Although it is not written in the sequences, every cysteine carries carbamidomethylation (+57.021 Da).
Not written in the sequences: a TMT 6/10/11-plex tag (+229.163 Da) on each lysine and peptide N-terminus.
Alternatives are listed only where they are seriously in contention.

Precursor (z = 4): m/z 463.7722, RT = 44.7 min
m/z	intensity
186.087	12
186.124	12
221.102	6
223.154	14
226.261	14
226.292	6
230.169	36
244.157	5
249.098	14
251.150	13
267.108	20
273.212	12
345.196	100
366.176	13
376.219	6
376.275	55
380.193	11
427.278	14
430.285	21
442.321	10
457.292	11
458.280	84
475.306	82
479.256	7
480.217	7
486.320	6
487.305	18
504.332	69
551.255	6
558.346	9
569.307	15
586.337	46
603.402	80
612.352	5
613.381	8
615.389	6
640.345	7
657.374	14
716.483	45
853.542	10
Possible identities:
#1 DLQANVEHLVQK, 0.99
Modifications: only the fixed ones
Chemical formula: C76[13C]8H140N20[15N]2O24
Calculated monoisotopic mass: 1851.0620 Da
Bonds covered: 9 of 11
Order taken from the database: N5-E7
What each peak is: 186.087 internal AN | 223.154 internal HL-28 | 230.169 whole tag | 244.157 y2-17^2 | 249.098 internal EH-18 | 251.150 internal HL | 267.108 internal EH | 345.196 b1 | 366.176 internal VEH | 376.275 y1 | 380.193 internal EHL | 427.278 y5^2 | 430.285 a2 | 458.280 b2 | 479.256 internal VEHL | 480.217 internal NVEH | 486.320 y2-18 | 487.305 y2-17 | 504.332 y2 | 558.346 a3 | 569.307 b3-17 | 586.337 b3 | 603.402 y3 | 640.345 b4-17 | 657.374 b4 | 716.483 y4 | 853.542 y5

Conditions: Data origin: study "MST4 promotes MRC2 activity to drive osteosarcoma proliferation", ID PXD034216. The sample originates from Homo sapiens. The sample: strain: SaOS-2; material: osteosarcoma cells; tmt mix: MST4 overexpression and empty vector control, three replicates each. Cleaved with trypsin. Note that the data were acquired on Orbitrap Fusion with HCD fragmentation.